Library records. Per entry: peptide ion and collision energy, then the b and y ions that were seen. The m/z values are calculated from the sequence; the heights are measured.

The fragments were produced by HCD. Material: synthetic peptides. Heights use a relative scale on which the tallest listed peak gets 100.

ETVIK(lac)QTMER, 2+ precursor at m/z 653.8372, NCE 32
175.12 41 y1
231.10 28 b2
304.16 8 y2
330.17 26 b3
432.72 11 y6^2+
435.20 14 y3
443.25 4 b4
489.26 7 y7^2+
536.25 36 y4
538.79 2 y8^2+
589.32 8 y9^2+
643.37 2 b5
664.31 73 y5
864.42 100 y6
977.51 80 y7
1003.51 1 b8
1076.58 35 y8

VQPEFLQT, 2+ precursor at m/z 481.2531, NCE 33
120.07 70 y1
228.13 100 b2
248.12 17 y2
325.19 10 b3
454.23 27 b4
601.30 61 b5
714.38 21 b6
734.37 11 y6

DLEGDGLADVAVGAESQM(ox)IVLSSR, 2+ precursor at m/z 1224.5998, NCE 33
175.12 80 y1
229.12 31 b2
349.18 36 y3
462.27 75 y4
561.34 37 y5
587.23 21 b6
700.31 21 b7
886.38 30 b9
985.45 16 b10
1036.55 18 y9
1293.65 100 y12
1392.72 38 y13
1463.75 52 y14

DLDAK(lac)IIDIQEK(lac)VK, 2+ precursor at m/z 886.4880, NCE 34
147.11 39 y1
229.12 79 b2
246.18 18 y2
344.15 96 b3
415.18 42 b4
446.30 24 y3
575.34 46 y4
615.30 47 b5
703.40 29 y5
728.38 13 b6
816.48 46 y6
931.51 75 y7
1044.59 100 y8
1157.68 61 y9
1357.79 23 y10

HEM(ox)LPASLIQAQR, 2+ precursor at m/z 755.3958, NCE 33
175.12 8 y1
267.11 38 b2
303.18 1 y2
374.21 3 y3
414.14 16 b3
492.29 3 y9^2+
502.27 4 y4
527.23 14 b4
548.83 1 y10^2+
615.36 3 y5
695.32 2 b6
728.44 3 y6
815.47 6 y7
886.51 6 y8
895.43 2 b8
983.56 100 y9
1008.52 2 b9
1096.65 19 y10
1136.58 1 b10
1243.68 11 y11
1372.73 5 y12

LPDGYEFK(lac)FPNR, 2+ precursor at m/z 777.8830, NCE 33
175.12 100 y1
211.14 15 b2
289.16 7 y2
326.17 9 b3
383.19 12 b4
386.21 69 y3
533.28 36 y4
733.40 16 y5
880.47 15 y6